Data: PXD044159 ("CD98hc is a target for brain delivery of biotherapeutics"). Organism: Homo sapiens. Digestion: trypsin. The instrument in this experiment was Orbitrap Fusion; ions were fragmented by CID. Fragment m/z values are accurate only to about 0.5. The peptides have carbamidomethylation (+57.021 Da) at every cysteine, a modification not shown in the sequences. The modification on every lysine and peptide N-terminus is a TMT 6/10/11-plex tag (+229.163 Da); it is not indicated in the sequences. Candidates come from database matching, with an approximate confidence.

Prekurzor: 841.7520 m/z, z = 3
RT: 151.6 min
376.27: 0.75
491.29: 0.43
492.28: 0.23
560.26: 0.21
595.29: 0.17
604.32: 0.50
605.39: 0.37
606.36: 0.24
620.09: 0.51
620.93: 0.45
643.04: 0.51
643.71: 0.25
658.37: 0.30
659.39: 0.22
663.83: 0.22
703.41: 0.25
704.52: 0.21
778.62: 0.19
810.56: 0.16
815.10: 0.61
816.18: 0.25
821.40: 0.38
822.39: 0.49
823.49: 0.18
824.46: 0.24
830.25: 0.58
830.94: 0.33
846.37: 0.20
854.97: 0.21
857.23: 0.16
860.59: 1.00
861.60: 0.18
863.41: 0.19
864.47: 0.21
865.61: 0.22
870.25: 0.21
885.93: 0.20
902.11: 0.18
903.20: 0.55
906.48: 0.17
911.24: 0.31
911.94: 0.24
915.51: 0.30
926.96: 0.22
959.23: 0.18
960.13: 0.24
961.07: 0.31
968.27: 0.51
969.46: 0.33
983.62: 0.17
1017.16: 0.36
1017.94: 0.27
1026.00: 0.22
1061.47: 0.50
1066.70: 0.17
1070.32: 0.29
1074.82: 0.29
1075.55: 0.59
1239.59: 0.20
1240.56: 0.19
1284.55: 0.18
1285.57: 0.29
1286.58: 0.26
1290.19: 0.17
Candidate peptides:
1) TDLVYFDN[Deamidated]SPDYCVLDK	35%
Observed mass: 2522.234 Da
Annotated peaks: 376.27: y1 | 620.09: y8++ | 643.04: b9++ | 604.32: y3 | 491.29: y2 | 821.40: b5 | 1017.16: b15++ | 830.94: b12++ | 911.24: b13++ | 658.37: b4 | 1285.57: b9 | 1286.58: b9 13C | 703.41: y4 | 663.83: y9++ | 846.37: y5-NH3 | 778.62: y11++ | 863.41: y5